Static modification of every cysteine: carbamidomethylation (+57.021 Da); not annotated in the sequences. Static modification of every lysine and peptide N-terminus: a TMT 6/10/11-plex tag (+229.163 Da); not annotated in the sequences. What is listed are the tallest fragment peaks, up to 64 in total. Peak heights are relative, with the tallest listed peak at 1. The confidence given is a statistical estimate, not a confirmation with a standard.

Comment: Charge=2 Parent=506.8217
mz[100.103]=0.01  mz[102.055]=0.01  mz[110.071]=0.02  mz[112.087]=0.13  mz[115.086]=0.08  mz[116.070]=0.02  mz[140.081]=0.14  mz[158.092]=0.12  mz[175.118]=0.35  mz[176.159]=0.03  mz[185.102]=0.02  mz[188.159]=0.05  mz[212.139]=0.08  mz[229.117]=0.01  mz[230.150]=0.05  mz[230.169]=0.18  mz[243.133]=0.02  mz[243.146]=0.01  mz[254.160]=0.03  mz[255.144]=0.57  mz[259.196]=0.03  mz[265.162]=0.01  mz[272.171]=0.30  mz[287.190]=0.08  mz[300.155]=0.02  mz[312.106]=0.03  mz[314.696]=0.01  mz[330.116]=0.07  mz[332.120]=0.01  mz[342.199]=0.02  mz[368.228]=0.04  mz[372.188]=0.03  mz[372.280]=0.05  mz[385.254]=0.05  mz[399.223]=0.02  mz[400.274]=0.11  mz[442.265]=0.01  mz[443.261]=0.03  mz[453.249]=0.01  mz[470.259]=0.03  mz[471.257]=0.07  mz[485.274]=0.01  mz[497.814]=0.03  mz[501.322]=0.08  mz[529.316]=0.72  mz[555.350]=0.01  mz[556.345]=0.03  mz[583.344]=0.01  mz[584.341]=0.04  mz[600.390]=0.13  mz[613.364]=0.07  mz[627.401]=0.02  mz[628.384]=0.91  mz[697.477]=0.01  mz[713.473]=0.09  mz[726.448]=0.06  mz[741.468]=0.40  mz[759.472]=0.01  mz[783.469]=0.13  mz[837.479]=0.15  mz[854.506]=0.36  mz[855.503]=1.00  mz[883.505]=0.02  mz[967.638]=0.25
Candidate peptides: {"GLEVIPR": "98%"}
PTMs: only the fixed ones
Calculated monoisotopic mass: 1011.6280 Da
Precursor error: +0.9 ppm
Backbone bonds with an ion: 6 of 6
Neutral mass: 1011.629 Da
Residues the ladder does not order: none
Matched peaks:
* 102.055 = imm. E
* 112.087 = imm. R-NH3
* 158.092 = y1-NH3
* 175.118 = y1
* 229.117 = int(EV)
* 230.169 = tag ion
* 243.133 = int(LE)
* 254.160 = y2-H2O
* 255.144 = y2-NH3
* 259.196 = a1
* 272.171 = y2
* 287.190 = b1
* 342.199 = int(LEV)
* 368.228 = y3-NH3
* 372.280 = a2
* 385.254 = y3
* 400.274 = b2
* 497.814 = prec-H2O++
* 501.322 = a3
* 529.316 = b3
* 600.390 = a4
* 613.364 = y5
* 628.384 = b4
* 713.473 = a5
* 726.448 = y6
* 741.468 = b5

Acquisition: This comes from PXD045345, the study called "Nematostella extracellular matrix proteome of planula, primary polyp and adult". organism=Nematostella vectensis. Experimental condition: material: decellularized mesoglea (extracellular matrix). The sample was digested using trypsin. Spectra from Q Exactive.